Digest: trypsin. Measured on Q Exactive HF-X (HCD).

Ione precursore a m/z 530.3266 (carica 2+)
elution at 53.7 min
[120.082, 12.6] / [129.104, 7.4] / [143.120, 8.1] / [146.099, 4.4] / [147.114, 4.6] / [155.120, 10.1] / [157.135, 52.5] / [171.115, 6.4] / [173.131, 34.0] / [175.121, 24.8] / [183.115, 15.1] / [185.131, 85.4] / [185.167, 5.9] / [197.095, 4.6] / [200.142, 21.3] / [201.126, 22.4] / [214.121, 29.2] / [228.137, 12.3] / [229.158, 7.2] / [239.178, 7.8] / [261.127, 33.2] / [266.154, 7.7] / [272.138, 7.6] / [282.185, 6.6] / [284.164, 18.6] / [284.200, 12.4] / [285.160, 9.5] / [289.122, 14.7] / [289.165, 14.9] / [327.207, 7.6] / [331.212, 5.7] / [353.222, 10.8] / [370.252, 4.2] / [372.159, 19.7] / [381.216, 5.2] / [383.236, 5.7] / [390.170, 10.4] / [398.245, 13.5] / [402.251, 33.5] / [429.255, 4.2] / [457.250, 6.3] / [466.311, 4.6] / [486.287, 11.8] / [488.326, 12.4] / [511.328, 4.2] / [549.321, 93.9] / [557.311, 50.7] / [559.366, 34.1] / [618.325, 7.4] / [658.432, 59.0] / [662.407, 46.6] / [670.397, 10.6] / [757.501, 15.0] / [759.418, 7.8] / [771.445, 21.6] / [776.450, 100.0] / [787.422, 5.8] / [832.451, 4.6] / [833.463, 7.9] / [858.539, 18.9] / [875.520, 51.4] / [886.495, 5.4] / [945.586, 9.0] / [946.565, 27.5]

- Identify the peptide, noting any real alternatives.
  {"LAVNIFINR": "99%"}

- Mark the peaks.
  imm(F) 120.082, int(AV-CO) 143.120, a2 157.135, int(AV) 171.115, y1 175.121, b2 185.131, int(NI-CO) 200.142, int(VN) 214.121, int(NI) 228.137, y2-NH3 272.138, b3 284.200, int(AVN) 285.160, y2 289.165, int(VNI) 327.207, a4 370.252, b4-NH3 381.216, b4 398.245, y3 402.251, b5 511.328, y4 549.321, y5 662.407, y6-NH3 759.418, y6 776.450, y7 875.520, y8 946.565
Further peaks fit a co-eluting peptide: LSTVVASILR (2+), giving b2 201.126, y4 488.326, y5 559.366, y6 658.432, y7 757.501, y9 945.586